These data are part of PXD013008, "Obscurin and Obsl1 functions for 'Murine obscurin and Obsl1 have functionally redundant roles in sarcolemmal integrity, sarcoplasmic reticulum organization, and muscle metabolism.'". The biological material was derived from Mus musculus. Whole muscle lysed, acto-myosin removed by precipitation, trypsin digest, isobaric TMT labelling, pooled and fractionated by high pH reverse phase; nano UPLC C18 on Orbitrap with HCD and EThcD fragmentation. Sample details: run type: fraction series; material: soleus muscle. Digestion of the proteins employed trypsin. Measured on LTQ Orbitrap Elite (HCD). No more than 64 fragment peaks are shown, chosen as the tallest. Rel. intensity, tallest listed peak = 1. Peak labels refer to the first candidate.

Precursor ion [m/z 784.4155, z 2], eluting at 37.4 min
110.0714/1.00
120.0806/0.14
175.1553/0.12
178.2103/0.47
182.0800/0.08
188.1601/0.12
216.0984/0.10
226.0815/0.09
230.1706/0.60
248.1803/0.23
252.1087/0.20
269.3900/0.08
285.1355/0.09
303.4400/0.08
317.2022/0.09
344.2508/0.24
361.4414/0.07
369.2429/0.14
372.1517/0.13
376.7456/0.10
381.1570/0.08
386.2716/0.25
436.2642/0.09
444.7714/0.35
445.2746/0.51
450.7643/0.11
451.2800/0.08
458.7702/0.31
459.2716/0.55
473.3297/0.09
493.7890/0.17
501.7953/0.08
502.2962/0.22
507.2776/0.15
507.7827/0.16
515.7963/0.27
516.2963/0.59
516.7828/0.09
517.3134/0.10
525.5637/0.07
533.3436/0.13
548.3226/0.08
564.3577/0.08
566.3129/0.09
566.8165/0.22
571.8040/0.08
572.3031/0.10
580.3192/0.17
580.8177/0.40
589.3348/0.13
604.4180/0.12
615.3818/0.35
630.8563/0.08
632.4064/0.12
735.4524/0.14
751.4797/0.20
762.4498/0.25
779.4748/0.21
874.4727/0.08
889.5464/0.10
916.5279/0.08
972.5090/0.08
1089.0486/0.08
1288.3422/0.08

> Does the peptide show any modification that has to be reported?
Affirmative: a TMT 6/10/11-plex tag on the N-terminus.

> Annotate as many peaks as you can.
110.0714 Imm-H; 120.0806 Imm-F; 182.0800 y1+; 230.1706 tag ion; 372.1517 internal-NEQ; 386.2716 b1+; 458.7702 b5++; 507.2776 b6-NH3++; 507.7827 b6-NH3++ M+1; 515.7963 b6++; 533.3436 b2+; 571.8040 b7-NH3++; 572.3031 b7-NH3++ M+1; 580.3192 b7++; 604.4180 a3+; 615.3818 b3-NH3+; 632.4064 b3+; 751.4797 a4+; 762.4498 b4-NH3+; 779.4748 b4+; 916.5279 b5+

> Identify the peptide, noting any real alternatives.
#1 (tmt)-RFVFHNEQVY (firm)

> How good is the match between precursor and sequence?
Expected m/z 784.4146; deviation +1.2 ppm.